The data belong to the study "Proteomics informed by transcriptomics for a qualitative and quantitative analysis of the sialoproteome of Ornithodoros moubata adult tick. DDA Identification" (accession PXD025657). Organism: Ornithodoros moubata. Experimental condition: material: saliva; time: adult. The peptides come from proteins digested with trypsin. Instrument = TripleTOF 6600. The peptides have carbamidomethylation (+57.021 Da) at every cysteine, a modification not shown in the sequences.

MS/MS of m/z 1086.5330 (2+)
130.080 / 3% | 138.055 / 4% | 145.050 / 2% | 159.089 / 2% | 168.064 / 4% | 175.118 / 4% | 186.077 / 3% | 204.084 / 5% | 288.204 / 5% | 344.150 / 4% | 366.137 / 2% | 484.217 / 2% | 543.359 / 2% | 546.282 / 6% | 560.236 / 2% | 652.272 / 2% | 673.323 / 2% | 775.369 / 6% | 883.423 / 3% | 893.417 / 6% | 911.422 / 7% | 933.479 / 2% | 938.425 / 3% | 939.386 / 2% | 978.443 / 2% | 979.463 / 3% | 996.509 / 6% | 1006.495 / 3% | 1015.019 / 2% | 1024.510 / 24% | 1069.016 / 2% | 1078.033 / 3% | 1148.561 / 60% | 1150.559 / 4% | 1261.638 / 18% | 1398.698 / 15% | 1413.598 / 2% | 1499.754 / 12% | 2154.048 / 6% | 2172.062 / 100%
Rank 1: GSSEQALTHLPLYNDEELR [confident, 99%]
Error: +0.9 ppm; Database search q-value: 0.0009; Observed mass: 2171.051 Da
Peak identities: 175.118 (y1), 288.204 (y2), 546.282 (y4), 560.236 (b6), 673.323 (b7), 775.369 (y6), 893.417 (b9-H2O), 911.422 (b9), 938.425 (y7), 996.509 (a10), 1006.495 (b10-H2O), 1024.510 (b10), 1078.033 (precursor-NH3++), 1148.561 (y9), 1261.638 (y10), 1398.698 (y11), 1499.754 (y12), 2172.062 (precursor)